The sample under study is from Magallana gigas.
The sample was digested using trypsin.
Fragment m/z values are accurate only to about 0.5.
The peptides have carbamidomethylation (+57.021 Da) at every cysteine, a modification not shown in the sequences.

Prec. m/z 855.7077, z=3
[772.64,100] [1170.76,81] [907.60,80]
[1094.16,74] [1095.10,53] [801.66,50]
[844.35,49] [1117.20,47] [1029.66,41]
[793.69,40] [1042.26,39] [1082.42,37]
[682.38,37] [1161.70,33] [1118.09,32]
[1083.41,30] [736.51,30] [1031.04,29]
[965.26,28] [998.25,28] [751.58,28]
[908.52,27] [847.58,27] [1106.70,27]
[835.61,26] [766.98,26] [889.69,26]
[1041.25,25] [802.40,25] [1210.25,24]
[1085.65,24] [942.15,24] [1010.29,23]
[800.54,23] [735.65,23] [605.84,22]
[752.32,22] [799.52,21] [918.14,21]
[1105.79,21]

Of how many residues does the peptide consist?
Length: 21 residues.

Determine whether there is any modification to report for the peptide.
No, none to report.

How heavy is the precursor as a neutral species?
In daltons, 2564.101, from (m/z − 1.00728) × 3.

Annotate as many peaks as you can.
682.38 y(5), 1082.42 y(9), 605.84 y(10)++ +K, 735.65 y(12)++ +ME, 793.69 y(13)++ +D, 907.60 y(15)++ +LD, 965.26 y(16)++ +D, 1029.66 y(17)++ +E, 1094.16 y(18)++ +E, 772.64 y(19)+++ +K, 801.66 y(20)+++ +S, 752.32 b(6), 1117.20 b(19)++, 1210.25 b(20)++ +W, 1083.41 y(9) iso1

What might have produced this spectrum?
1. YSKEEDLDDMEKDLGDEYGWK, high

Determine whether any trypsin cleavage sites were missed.
2 (after K3 and K12).

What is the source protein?
Transmembrane 9 superfamily member (CGI_10012749, K1PSA1), residues 545 to 565 (shared; other genes: 3).

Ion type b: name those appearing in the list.
b6, b19 and b20.

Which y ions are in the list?
y5, y9, y10, y12, y13, y15, y16, y17, y18, y19 and y20.